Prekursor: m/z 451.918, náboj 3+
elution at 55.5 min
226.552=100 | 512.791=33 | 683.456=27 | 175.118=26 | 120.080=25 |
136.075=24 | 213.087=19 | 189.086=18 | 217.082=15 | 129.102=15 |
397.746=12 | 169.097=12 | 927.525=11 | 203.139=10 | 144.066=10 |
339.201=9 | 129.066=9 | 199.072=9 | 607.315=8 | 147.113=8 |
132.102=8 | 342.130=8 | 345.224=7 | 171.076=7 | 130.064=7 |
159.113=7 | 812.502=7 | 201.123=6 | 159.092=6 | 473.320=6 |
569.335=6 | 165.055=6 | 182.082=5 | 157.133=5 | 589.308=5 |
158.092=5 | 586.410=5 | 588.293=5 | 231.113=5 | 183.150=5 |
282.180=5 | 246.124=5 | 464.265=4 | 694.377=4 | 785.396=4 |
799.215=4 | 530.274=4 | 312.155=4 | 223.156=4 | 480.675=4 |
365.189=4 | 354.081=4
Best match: DTLPDEPIKIGR (confidence 99%)
Modified residues: none
Matched intensity: 36%
Backbone bonds with an ion: 9 of 11
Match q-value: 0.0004
Order not shown by the fragments: D1-T2, I10-G11
Annotated peaks:
512.791 → y9(2+)
683.456 → y6
175.118 → y1
189.086 → a2
217.082 → b2
397.746 → y7-H2O(2+)
927.525 → y8
199.072 → b2-H2O
342.130 → int PDE
345.224 → y3
812.502 → y7
473.320 → y4
569.335 → y10(2+)
158.092 → y1-NH3
586.410 → y5
464.265 → y8(2+)
312.155 → b3-H2O

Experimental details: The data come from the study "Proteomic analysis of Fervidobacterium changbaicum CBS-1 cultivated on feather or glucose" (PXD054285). Sample origin: Fervidobacterium changbaicum. Comparative shotgun proteomics of the thermophilic bacterium Fervidobacterium changbaicum CBS-1 grown anaerobically on chicken feather or glucose as sole carbon source. Cellular proteome and exoproteome were analysed to find enzymes involved in feather keratin degradation. Conditions of this sample: strain: CBS-1; genome: CP026721. Cleaved with trypsin. The peptides were measured on Orbitrap Exploris 480.